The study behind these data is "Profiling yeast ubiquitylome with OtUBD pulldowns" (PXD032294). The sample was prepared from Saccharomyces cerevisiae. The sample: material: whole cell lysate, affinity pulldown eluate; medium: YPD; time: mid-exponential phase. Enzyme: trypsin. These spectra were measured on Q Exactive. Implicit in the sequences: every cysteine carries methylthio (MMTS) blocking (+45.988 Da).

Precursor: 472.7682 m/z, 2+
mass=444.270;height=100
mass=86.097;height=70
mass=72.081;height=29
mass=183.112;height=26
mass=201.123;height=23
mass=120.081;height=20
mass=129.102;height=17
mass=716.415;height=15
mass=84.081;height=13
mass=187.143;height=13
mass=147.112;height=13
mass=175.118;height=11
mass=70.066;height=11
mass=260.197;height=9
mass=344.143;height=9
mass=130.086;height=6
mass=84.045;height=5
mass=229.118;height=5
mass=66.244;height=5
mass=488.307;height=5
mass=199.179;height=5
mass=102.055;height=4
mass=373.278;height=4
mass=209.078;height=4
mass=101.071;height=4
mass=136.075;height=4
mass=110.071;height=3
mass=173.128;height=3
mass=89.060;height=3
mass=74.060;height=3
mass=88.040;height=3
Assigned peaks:
y1 +K: 147.112
y2 +L: 260.197
y3 +L: 373.278
y4 +D: 488.307
y6 +DL: 716.415
b2 +EV: 229.118
b3 +D: 344.143
y1-18: 129.102
y1-17: 130.086
a1: 102.055
a2: 201.123
imm(V): 72.081
imm(E-18): 84.045
imm(K-17): 84.081
imm(L/I): 86.097
imm(D): 88.040
ID: EVDLDLLK (99%)
Mods: none
Monoisotopic mass: 943.5226 Da
Precursor error: -0.8 ppm
Intensity explained: 52%
Cleavages seen: 6 of 7
Organism: Saccharomyces cerevisiae
Stretches of unproven order: E1-V2